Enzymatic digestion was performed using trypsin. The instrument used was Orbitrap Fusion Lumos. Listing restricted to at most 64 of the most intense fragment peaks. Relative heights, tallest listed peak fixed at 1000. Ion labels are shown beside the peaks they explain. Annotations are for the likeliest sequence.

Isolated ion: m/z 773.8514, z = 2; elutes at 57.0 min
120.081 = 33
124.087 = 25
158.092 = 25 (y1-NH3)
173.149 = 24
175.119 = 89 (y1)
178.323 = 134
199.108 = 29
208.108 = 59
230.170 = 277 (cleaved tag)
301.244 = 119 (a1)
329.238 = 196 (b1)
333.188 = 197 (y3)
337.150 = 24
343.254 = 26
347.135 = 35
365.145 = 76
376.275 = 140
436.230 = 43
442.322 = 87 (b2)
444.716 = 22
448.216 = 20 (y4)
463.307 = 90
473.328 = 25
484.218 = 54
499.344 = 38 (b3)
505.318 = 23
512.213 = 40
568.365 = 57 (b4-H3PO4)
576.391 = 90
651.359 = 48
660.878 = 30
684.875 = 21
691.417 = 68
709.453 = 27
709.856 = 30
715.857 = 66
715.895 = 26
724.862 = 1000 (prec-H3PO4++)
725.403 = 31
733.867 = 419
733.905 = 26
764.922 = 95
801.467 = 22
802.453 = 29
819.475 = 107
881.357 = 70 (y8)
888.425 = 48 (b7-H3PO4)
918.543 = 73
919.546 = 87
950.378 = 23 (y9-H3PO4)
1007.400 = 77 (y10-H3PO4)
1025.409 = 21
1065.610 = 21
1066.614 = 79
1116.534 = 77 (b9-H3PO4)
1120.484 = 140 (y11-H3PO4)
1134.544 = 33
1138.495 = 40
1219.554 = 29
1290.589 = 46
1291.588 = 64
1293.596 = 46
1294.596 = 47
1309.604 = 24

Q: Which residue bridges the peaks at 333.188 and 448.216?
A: Delta = 115.028; match: aspartate (D) (residue mass 115.027).

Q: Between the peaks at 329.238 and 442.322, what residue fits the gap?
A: A gap of 113.084 fits leucine or isoleucine (L/I), residue mass 113.084.

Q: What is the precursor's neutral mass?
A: 1545.688 Da = 2 × (m/z − 1.00728).

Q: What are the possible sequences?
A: [+229.1629]-VIGS[+79.9663]GC[+45.9877]NLDSAR (0.99)

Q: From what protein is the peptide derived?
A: L-lactate dehydrogenase C chain (Ldhc, P00342), residues 158 to 169; the same sequence is also encoded elsewhere (other genes: 2).

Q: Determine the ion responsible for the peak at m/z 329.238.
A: The annotation at m/z 329.238 is b1, which stands for the first residue (V), charge 1+.

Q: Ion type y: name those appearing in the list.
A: y1, y3, y4 and y8.